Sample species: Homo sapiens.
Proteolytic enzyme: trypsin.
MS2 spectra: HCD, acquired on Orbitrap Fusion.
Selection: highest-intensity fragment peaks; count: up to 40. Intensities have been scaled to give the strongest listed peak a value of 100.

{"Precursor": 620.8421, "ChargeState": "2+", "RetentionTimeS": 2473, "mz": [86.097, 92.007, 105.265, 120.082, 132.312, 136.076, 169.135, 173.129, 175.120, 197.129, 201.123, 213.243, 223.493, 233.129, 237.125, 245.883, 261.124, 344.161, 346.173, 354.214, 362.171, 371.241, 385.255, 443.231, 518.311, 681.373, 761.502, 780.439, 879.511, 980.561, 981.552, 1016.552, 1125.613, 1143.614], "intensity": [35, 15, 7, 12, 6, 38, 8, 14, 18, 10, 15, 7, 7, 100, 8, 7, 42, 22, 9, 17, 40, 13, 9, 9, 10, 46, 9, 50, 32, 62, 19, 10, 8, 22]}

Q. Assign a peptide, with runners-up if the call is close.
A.
- PYTVVYFPVR | 0.99

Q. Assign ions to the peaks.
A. {"Imm-F": 120.082, "Imm-Y": 136.076, "internal PV-CO": 169.135, "internal TV-CO": 173.129, "y1+": 175.120, "internal PV": 197.129, "internal TV": 201.123, "a2+": 233.129, "b2+": 261.124, "b3-H2O+": 344.161, "y3-NH3+": 354.214, "b3+": 362.171, "y3+": 371.241, "b4-H2O+": 443.231, "y4+": 518.311, "y5+": 681.373, "y6+": 780.439, "y7+": 879.511, "y8+": 980.561, "y9-H2O+": 1125.613, "y9+": 1143.614}